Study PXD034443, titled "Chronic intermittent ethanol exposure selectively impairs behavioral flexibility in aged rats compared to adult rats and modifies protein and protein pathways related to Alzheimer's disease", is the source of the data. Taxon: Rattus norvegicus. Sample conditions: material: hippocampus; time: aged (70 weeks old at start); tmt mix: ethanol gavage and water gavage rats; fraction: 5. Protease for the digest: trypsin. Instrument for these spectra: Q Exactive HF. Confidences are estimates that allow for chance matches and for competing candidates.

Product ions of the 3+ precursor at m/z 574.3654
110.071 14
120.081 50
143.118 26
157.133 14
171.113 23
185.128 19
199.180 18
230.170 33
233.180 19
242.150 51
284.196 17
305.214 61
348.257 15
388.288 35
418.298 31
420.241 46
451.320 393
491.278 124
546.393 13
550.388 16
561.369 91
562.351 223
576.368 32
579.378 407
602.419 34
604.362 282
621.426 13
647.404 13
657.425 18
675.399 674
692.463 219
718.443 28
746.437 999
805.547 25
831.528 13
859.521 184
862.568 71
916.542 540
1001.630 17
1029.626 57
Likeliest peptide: (tmtpro)-DAIAALGLLQK(tmtpro) 99%
Modified residues: a TMTpro tag on the N-terminus and a TMTpro tag on K11; Formula: C66[13C]14H139N15[15N]4O21; Theoretical neutral mass: 1720.0744 Da; Share of listed intensity explained: 94%; Bonds covered: 10 of 10; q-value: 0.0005; From protein: CCR4-NOT transcription complex, subunit 1 (Cnot1, G3V7M0); Residues: 1654-1664; Taxon: Rattus norvegicus; Observed mass: 1720.074 Da; Residues whose order the peaks leave open: none
Identified fragments: 451.32 is y1; 579.38 is y2; 692.46 is y3; 805.55 is y4; 862.57 is y5; 420.24 is b1; 491.28 is b2; 604.36 is b3; 675.40 is b4; 746.44 is b5; 859.52 is b6; 916.54 is b7; 1029.63 is b8; 561.37 is y2-H2O; 562.35 is y2-NH3; 576.37 is a3; 647.40 is a4; 718.44 is a5; 831.53 is a6; 1001.63 is a8; 143.12 is internal LG-CO; 157.13 is internal AI-CO; 171.11 is internal LG; 185.13 is internal AI; 242.15 is internal LQ; 284.20 is internal LGL; 305.21 is whole tag